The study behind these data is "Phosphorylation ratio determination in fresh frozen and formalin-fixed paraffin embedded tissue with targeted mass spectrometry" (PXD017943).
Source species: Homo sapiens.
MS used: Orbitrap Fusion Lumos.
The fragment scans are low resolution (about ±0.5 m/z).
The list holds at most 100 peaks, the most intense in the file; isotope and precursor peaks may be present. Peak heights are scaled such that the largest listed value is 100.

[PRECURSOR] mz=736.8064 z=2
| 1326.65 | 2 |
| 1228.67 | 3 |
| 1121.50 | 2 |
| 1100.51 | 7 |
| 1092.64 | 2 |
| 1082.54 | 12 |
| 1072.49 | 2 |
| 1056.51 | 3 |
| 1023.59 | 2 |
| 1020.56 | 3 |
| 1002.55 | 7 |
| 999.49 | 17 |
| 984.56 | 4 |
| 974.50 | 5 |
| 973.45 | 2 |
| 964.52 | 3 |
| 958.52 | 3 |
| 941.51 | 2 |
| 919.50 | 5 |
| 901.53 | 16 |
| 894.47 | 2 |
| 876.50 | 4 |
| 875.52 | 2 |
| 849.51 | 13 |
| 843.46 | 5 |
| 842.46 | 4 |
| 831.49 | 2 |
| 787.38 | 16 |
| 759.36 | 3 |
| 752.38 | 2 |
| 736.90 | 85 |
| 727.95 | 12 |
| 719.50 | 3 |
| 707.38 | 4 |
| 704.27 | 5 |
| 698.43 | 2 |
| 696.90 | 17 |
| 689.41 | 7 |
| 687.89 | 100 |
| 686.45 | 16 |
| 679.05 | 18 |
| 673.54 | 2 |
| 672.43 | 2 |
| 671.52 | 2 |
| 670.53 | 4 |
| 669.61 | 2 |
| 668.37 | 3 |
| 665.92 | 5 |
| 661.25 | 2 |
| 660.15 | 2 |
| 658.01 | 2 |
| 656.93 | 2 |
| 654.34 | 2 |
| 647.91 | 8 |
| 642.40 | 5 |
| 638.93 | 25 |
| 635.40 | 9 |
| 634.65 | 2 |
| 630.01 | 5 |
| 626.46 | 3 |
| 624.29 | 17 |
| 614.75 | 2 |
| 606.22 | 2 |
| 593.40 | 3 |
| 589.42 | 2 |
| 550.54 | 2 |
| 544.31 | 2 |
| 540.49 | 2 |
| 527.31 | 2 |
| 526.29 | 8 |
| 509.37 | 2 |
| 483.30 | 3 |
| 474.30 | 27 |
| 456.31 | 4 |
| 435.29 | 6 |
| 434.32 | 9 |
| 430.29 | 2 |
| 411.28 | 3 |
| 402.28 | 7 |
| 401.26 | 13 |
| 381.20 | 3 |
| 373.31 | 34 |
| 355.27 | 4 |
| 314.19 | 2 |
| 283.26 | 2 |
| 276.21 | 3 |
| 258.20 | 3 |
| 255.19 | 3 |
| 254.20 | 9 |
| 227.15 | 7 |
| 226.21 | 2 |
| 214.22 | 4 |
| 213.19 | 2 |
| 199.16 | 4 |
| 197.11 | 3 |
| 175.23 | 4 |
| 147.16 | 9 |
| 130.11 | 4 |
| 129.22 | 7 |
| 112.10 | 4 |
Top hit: GRS(ph)QDYPDTPEK
Estimated confidence: near certain
Lower-ranked matches: none
Modifications: phosphorylation on S3
Monoisotopic mass: 1471.5981 Da
Precursor error: +0.1 ppm
Explained intensity: 51%
Backbone bonds with an ion: 10 of 11
Source protein: Regulating synaptic membrane exocytosis protein 1 (RIMS1, Q86UR5)
Position in protein: 322-333
Neutral mass: 1471.598 Da
Order not fixed by the main ion series: G1-R2
Peak annotations:
129.22 y1-H2O
147.16 y1
197.11 b2-NH3
214.22 b2
258.20 y2-H2O
276.21 y2
283.26 b3-H3PO4
355.27 y3-H2O
373.31 y3
381.20 b3
411.28 b4-H3PO4
456.31 y4-H2O
474.30 y4
526.29 b5-H3PO4
527.31 b5-H3PO4 isotope
589.42 y5
624.29 b5
668.37 y6-H2O
686.45 y6
687.89 parent-H3PO4++
689.41 b6-H3PO4
727.95 parent-H2O++
759.36 a6
787.38 b6
831.49 y7-H2O
849.51 y7
901.53 b8-H3PO4
964.52 y8
999.49 b8
1002.55 b9-H3PO4
1082.54 b9-H2O
1092.64 y9
1100.51 b9
1228.67 b11-H3PO4